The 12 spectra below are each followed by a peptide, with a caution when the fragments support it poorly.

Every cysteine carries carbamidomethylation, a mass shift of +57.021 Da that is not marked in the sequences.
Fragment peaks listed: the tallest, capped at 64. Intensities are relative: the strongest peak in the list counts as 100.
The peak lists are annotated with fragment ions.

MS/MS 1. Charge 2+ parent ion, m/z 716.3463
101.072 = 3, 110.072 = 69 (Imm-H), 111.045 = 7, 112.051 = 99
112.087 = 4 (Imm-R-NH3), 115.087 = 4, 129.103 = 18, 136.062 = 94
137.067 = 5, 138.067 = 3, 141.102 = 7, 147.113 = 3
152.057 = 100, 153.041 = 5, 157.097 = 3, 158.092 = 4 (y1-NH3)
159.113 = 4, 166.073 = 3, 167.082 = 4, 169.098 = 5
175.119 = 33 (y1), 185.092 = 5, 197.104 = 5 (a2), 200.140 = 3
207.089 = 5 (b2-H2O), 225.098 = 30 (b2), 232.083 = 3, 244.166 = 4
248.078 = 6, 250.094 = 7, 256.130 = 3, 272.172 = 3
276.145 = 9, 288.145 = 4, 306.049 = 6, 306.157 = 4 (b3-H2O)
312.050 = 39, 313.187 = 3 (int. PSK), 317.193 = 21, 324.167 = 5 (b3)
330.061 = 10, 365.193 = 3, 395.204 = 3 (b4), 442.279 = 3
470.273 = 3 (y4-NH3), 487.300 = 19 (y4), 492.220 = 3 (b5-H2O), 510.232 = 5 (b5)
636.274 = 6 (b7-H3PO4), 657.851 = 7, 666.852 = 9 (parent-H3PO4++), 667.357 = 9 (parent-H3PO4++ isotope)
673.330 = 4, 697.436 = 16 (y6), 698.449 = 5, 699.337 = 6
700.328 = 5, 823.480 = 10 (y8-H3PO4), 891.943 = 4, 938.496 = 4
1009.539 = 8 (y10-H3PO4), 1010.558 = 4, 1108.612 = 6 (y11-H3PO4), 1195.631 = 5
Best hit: HSVADGS[Phospho]PIPSKR as its M+1 isotope, 99%
Explained intensity: 32%

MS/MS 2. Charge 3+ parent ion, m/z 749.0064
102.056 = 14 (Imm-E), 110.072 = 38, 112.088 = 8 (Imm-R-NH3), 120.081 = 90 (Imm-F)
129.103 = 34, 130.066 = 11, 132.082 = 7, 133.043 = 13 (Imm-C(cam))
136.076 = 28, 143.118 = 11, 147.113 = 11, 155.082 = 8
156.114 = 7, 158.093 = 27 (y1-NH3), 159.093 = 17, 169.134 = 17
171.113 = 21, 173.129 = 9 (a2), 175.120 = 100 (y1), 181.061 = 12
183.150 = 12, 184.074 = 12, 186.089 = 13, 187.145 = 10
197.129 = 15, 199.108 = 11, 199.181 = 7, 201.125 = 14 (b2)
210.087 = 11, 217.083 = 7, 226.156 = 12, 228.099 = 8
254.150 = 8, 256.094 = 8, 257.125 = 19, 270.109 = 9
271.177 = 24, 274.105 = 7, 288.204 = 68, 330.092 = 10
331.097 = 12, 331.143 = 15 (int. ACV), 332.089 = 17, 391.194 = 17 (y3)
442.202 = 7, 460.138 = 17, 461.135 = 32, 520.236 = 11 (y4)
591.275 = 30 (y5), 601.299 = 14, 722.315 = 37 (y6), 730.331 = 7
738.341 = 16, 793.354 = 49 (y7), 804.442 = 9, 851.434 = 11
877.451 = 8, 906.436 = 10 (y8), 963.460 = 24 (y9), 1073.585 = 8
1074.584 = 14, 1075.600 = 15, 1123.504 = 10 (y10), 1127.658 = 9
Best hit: LSSSACVAFPTCGLAMAESER as its M+1 isotope, 99%
Explained intensity: 41%

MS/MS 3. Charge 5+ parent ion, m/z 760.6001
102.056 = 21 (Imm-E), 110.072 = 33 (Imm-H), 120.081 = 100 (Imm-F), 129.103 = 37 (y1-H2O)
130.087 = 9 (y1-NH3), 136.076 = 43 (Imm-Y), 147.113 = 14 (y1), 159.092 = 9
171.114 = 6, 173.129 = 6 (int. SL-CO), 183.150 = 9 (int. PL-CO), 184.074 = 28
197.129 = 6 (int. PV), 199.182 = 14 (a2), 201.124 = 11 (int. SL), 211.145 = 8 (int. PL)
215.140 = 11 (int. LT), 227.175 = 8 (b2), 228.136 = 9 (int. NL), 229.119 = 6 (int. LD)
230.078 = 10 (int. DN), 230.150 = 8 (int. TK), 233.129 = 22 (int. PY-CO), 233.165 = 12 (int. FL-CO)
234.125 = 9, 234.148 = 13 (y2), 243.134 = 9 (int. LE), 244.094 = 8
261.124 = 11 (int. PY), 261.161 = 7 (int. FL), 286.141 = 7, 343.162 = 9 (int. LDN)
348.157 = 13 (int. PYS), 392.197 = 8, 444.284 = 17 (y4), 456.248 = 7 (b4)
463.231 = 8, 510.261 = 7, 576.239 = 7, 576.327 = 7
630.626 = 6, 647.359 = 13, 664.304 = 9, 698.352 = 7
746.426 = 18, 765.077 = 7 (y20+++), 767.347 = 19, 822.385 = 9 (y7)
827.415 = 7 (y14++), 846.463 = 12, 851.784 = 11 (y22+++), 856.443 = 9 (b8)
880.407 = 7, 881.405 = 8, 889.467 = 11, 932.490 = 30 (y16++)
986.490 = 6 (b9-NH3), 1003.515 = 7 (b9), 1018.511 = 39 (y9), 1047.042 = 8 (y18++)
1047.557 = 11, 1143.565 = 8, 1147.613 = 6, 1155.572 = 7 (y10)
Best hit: LLDNLASEFLEPYSLTKPLFITHHPVCMSPLSK as its M+1 isotope, 90%
Explained intensity: 72%

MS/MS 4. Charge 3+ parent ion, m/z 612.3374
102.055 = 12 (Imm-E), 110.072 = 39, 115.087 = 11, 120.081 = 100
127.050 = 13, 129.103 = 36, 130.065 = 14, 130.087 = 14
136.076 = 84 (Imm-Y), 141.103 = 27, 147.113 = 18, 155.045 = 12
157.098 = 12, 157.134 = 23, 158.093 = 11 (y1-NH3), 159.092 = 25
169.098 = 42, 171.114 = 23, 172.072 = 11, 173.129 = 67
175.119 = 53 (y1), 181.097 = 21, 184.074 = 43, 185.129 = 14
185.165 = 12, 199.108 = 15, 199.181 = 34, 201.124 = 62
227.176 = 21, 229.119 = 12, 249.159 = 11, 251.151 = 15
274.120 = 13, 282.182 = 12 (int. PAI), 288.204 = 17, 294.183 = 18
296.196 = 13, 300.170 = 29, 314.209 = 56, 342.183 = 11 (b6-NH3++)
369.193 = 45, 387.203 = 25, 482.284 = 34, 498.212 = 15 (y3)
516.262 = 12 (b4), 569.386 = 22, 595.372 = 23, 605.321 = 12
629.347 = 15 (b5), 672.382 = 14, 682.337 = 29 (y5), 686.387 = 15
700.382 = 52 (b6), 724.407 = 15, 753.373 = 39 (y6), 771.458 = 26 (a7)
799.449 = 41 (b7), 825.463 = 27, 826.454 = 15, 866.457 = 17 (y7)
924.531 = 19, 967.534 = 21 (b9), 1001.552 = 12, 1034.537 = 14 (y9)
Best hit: MRVEIAVPAIAALCYR as its M+2 isotope, 99%
Explained intensity: 28%

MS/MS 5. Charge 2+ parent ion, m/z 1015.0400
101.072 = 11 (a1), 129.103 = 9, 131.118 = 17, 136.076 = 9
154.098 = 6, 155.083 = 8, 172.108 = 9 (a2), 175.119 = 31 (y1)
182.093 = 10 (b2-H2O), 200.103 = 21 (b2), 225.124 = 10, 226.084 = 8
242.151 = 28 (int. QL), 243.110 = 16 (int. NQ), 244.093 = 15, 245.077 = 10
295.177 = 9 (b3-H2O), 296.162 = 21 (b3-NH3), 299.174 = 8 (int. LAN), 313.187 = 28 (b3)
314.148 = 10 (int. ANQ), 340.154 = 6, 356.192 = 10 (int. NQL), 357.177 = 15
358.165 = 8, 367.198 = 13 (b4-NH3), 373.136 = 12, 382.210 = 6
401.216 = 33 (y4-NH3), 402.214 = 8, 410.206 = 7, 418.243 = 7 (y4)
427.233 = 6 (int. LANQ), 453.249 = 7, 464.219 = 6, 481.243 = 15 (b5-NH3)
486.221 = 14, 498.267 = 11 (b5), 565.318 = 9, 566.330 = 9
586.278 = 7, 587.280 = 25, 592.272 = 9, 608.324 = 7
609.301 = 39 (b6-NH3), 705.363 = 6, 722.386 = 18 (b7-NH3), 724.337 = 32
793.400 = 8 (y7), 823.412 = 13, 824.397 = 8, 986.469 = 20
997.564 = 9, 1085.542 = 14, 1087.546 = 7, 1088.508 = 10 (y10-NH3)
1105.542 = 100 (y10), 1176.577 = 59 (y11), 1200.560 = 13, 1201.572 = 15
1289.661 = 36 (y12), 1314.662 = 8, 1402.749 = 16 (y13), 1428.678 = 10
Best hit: QALANQLLAPTNNNFSGVR as its M+1 isotope, 99%
Explained intensity: 59%

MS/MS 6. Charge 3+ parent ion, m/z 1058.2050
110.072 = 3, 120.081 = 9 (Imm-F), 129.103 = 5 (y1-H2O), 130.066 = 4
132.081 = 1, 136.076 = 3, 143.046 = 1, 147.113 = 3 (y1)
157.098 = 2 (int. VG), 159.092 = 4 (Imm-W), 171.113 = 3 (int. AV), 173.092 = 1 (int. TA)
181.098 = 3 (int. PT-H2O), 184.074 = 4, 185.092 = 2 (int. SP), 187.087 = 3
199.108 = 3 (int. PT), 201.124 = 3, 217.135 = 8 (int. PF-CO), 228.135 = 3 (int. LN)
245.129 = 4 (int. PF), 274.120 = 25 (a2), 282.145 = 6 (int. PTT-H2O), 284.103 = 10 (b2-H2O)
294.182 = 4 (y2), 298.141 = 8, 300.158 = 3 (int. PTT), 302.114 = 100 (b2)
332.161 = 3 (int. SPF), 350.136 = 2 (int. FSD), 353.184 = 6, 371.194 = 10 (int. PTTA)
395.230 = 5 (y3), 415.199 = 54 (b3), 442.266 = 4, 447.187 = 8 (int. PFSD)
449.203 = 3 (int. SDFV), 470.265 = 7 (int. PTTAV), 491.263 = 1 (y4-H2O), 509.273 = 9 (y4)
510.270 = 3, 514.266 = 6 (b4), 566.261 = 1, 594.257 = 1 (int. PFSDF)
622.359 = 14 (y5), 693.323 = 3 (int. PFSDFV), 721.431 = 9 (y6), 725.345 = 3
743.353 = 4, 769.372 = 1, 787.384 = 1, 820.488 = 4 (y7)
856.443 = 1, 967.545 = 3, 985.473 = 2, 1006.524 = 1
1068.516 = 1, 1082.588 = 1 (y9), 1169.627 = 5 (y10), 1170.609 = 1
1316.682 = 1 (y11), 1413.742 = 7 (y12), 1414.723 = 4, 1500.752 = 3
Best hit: DWLVPTTAVGTDLETASPFSDFVVLNTFK as its M+2 isotope, 99%
Explained intensity: 83%

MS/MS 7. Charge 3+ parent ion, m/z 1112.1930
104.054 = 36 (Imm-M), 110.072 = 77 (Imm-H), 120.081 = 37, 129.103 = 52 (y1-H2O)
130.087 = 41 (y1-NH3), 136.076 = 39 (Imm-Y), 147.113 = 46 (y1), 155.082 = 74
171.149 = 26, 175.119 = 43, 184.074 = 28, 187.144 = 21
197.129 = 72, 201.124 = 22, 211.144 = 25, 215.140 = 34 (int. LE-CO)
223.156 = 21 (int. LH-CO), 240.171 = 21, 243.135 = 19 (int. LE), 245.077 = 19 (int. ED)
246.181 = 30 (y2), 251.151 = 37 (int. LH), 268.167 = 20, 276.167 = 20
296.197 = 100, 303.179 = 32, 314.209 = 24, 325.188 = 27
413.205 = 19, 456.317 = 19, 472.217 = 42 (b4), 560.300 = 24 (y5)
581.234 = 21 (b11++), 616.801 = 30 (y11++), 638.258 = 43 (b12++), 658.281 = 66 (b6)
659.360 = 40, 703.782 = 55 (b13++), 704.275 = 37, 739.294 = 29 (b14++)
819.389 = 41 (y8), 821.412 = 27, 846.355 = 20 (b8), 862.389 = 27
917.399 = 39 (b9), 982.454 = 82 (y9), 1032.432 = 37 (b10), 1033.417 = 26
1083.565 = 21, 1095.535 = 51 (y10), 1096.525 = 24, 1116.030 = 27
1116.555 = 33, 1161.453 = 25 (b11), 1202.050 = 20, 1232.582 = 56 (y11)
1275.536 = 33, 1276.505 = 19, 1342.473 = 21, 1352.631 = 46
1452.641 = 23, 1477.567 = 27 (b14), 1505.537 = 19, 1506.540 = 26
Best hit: RAEDADSTADENMALEGVLLHIYSGDENAVK as its M+1 isotope, 99%
Explained intensity: 51%

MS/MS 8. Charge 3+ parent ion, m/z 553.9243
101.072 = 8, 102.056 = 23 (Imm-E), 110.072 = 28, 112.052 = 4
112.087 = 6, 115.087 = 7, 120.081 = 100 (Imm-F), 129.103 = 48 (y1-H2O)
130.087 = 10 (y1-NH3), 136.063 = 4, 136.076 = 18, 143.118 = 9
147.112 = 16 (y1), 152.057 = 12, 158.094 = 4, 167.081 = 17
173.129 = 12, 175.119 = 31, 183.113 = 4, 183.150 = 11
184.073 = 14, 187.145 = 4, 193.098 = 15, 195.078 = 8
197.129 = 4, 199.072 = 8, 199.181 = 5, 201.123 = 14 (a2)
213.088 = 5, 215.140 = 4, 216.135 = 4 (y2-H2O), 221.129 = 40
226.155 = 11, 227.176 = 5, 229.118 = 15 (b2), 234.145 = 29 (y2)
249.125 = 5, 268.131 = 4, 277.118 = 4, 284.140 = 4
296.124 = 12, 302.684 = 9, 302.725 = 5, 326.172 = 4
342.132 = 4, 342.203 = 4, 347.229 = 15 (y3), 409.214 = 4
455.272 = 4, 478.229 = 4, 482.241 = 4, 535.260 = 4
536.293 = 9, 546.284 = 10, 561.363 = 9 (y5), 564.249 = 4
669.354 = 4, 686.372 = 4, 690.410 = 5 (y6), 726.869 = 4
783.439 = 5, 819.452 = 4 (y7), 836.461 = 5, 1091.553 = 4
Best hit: LDAPS[Phospho]EFEETIISK as its M+1 isotope, 99%
Explained intensity: 41%

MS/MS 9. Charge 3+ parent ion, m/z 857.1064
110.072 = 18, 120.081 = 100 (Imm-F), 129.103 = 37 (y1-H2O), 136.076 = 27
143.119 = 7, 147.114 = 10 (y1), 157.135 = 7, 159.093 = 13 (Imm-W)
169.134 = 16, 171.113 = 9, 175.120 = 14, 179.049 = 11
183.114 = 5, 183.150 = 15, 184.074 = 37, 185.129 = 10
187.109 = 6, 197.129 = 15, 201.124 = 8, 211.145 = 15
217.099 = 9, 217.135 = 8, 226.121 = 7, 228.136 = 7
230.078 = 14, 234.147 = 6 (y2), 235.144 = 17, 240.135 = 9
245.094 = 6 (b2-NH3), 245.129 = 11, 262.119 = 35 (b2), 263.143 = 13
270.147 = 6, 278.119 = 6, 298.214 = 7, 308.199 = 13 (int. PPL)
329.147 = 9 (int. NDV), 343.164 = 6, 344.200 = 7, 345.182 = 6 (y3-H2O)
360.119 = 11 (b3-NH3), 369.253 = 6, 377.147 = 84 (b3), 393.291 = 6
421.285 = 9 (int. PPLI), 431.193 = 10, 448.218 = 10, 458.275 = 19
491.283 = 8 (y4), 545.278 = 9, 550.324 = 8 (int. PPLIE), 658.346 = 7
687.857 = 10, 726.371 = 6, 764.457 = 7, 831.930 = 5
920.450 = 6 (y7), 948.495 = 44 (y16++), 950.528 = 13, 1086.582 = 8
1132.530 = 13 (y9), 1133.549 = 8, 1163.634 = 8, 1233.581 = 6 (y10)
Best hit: FNDVPVPPLIELTPDNWEKESK as its M+2 isotope, 90%
Explained intensity: 47%

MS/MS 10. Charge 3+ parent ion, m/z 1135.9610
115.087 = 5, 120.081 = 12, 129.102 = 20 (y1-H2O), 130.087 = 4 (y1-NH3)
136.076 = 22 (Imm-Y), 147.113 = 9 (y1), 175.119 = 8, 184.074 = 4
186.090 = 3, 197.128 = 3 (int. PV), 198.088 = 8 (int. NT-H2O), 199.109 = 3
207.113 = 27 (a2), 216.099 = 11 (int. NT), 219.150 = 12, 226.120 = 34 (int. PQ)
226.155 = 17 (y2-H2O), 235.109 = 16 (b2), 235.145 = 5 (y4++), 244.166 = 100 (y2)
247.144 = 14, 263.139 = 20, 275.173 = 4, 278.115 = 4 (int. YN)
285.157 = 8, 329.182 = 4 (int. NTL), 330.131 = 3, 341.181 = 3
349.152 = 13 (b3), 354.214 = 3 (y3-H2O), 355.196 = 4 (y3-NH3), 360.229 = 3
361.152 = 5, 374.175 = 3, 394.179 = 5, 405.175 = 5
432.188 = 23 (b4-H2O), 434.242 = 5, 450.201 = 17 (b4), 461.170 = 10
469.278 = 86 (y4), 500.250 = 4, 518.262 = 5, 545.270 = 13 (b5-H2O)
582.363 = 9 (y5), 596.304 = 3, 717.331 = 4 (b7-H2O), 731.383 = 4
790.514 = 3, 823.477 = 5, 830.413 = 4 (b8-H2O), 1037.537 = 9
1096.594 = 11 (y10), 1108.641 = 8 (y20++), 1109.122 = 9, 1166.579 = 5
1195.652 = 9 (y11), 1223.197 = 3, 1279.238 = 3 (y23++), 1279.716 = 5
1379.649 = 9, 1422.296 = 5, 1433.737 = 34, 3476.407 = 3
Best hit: AYNTLN[Deamidated]GLLIDNRPVKVEVVVSNAELIPQPK as its M+1 isotope, 55%; alternatively AYNTLNGLLIDN[Deamidated]RPVKVEVVVSNAELIPQPK as its M+1 isotope, 30%; alternatively AYNTLNGLLIDNRPVKVEVVVSNAELIPQPK as its M+2 isotope, 5%
The 1 Da shift has two readings: isotope or deamidation.

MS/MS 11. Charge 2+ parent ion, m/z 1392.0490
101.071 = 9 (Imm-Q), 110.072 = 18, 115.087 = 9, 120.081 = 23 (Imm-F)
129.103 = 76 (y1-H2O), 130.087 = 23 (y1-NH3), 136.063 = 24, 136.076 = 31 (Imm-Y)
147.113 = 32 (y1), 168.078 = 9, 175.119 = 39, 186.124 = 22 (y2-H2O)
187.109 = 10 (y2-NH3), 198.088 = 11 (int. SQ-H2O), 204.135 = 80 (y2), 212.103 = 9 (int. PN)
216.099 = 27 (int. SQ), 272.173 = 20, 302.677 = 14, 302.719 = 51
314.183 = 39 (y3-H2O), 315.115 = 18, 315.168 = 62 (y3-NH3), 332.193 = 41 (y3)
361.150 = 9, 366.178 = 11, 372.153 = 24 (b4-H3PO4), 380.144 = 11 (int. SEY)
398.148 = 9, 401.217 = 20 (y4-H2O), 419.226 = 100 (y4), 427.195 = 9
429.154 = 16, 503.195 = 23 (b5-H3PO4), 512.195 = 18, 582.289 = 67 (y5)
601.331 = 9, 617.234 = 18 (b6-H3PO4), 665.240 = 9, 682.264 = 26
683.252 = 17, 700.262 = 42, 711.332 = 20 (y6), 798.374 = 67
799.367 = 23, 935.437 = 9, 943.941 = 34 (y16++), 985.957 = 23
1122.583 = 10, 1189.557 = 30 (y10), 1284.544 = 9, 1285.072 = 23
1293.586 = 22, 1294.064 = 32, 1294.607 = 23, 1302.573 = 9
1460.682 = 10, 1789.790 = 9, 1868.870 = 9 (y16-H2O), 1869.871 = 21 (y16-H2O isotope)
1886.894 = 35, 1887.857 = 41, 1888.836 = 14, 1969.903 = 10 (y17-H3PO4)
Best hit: TSNS[Phospho]MNT[Phospho]PNSERNPFFSEYSQGK as its M+1 isotope, 50%; alternatively TS[Phospho]NSMNT[Phospho]PNSERNPFFSEYSQGK as its M+1 isotope, 40%; alternatively T[Phospho]SNSMNT[Phospho]PNSERNPFFSEYSQGK as its M+1 isotope, 5%
Localization is not certain.

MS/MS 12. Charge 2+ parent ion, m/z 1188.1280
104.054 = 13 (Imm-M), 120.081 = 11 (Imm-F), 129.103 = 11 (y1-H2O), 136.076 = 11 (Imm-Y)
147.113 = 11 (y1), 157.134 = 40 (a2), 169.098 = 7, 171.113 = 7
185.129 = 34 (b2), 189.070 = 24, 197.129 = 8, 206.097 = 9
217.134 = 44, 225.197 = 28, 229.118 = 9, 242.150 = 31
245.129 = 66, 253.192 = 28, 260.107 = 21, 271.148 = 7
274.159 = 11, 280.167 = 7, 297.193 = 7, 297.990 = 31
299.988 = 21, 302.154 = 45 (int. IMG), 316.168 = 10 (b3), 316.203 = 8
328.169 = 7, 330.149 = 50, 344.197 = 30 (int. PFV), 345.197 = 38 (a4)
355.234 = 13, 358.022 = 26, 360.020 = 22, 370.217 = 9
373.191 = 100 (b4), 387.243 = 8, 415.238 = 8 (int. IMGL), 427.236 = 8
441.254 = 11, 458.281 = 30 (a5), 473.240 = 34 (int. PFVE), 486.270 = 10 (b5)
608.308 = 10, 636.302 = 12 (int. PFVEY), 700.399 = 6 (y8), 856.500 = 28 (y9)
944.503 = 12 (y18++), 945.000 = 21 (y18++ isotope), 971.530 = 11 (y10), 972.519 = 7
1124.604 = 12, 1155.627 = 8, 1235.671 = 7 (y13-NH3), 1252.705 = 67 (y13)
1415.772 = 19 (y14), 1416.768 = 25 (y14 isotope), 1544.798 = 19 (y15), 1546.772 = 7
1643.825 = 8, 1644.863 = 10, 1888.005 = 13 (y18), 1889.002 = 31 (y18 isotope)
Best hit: AIMGLPFVEYPAIDRPSGGVGVK as its M+2 isotope, 99%
Explained intensity: 55%

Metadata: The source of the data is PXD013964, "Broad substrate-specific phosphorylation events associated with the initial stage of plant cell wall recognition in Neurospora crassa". The sample was taken from Neurospora crassa. Protease for the digest: trypsin. MS used: Q Exactive.